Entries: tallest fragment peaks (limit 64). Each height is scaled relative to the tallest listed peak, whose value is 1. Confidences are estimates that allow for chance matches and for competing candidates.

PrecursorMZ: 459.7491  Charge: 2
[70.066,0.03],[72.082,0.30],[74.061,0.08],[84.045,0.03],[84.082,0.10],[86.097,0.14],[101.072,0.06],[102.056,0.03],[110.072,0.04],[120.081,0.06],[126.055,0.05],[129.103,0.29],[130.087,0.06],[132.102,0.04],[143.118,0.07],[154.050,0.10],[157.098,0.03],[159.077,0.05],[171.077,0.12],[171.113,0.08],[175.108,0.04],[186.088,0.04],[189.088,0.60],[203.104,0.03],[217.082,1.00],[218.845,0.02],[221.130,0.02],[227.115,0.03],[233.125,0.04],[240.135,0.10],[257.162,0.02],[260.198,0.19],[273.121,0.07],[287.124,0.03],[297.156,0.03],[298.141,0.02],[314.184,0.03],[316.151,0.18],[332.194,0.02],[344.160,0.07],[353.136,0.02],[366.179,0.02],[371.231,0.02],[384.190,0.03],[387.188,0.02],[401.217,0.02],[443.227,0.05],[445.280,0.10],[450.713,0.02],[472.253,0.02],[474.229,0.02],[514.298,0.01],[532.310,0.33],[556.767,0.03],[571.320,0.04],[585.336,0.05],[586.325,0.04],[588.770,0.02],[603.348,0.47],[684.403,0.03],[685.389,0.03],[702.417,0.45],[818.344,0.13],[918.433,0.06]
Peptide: SEVASGQKI
Estimated confidence: confident
Competing matches: -
Mods: none
Precursor error: +2.0 ppm
Order taken from the database: S1-E2, G6-Q7
Fragment ions:
[70.066,0.03] (?),[72.082,0.30] (immonium V),[74.061,0.08] (?),[84.045,0.03] (immonium E-H2O),[84.082,0.10] (immonium K-NH3),[86.097,0.14] (immonium L/I),[101.072,0.06] (immonium Q),[102.056,0.03] (immonium E),[110.072,0.04] (?),[120.081,0.06] (?),[126.055,0.05] (?),[129.103,0.29] (?),[130.087,0.06] (?),[132.102,0.04] (y1),[143.118,0.07] (internal VA-CO),[154.050,0.10] (?),[157.098,0.03] (?),[159.077,0.05] (internal AS),[171.077,0.12] (?),[171.113,0.08] (internal VA),[175.108,0.04] (?),[186.088,0.04] (internal GQ),[189.088,0.60] (a2),[203.104,0.03] (?),[217.082,1.00] (b2),[218.845,0.02] (?),[221.130,0.02] (?),[227.115,0.03] (?),[233.125,0.04] (?),[240.135,0.10] (?),[257.162,0.02] (internal QK),[260.198,0.19] (y2),[273.121,0.07] (internal SGQ),[287.124,0.03] (?),[297.156,0.03] (?),[298.141,0.02] (b3-H2O),[314.184,0.03] (internal GQK),[316.151,0.18] (b3),[332.194,0.02] (?),[344.160,0.07] (internal ASGQ),[353.136,0.02] (?),[366.179,0.02] (?),[371.231,0.02] (y3-NH3),[384.190,0.03] (?),[387.188,0.02] (b4),[401.217,0.02] (internal SGQK),[443.227,0.05] (?),[445.280,0.10] (y4),[450.713,0.02] (?),[472.253,0.02] (?),[474.229,0.02] (?),[514.298,0.01] (y5-H2O),[532.310,0.33] (y5),[556.767,0.03] (?),[571.320,0.04] (?),[585.336,0.05] (y6-H2O),[586.325,0.04] (y6-NH3),[588.770,0.02] (?),[603.348,0.47] (y6),[684.403,0.03] (y7-H2O),[685.389,0.03] (y7-NH3),[702.417,0.45] (y7),[818.344,0.13] (?),[918.433,0.06] (?)

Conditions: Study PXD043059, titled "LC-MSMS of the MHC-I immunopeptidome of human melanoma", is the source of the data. The sample was taken from Homo sapiens. Recorded for this sample: extract: MHC class I immunoprecipitated peptides. The experiment did not involve protease digestion of the sample. Instrument | orbitrap.